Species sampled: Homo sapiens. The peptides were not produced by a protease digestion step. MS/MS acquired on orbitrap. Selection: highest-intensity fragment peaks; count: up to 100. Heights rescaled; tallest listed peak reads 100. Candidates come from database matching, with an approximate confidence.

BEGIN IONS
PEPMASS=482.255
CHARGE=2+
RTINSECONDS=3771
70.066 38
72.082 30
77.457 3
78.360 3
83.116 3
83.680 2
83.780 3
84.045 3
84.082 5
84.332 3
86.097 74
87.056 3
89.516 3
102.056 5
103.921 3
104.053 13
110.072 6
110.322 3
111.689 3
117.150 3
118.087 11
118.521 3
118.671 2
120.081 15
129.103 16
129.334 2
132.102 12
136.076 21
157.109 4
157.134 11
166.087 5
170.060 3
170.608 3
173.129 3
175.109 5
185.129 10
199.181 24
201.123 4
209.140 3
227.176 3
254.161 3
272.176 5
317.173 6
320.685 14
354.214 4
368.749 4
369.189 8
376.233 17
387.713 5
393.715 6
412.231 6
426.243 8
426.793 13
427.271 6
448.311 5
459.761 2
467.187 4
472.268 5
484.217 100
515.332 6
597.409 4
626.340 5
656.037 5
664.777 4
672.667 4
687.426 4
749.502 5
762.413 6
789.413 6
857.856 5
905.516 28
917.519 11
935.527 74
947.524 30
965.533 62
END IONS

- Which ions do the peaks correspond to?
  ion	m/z
P immonium	70.066
V immonium	72.082
y(1)	118.087
F immonium	120.081
Y immonium	136.076
y(2)	175.109
b(2)	254.161
b(4)	472.268
b(6)	626.340
b(7)	789.413

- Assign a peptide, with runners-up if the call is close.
  RPAFPGYGV
Conf.: confident
Other contenders: nothing close

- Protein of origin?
  Retinoic acid-induced protein 1 (RAI1, Q7Z5J4), residues 94 to 102.